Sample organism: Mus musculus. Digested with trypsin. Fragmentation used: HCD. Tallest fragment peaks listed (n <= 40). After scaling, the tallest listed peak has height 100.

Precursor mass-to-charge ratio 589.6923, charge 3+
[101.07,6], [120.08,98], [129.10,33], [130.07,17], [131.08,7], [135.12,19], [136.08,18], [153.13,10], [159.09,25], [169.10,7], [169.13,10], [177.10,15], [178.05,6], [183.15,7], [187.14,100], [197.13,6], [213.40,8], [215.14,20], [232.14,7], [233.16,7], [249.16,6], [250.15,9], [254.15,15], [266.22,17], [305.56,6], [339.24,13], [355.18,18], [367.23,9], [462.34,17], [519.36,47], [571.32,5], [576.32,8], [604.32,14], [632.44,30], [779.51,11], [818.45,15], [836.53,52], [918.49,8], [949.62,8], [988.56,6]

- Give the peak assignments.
  y1: 153.13
y2: 266.22
y3 2+: 183.15
y4: 462.34
y5: 519.36
y6: 632.44
y7: 779.51
y8: 836.53
y9: 949.62
b2: 215.14
b7: 818.45
b9: 988.56
y1-H2O: 135.12
b2-H2O: 197.13
a2: 187.14
internal PA: 169.10
internal DK[Label:13C(6)]: 250.15
internal GPV: 254.15
internal PAW: 355.18
internal LGPV: 367.23
imm F: 120.08
imm W: 159.09

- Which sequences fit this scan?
  TIDK[Label:13C(6)]PAWLGFLGPVIK[Label:13C(6)]
Conf.: near certain
Could also be: n/a

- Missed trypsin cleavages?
  The peptide contains none.

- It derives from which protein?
  Ceruloplasmin (Cp, Q61147), residues 83 to 98.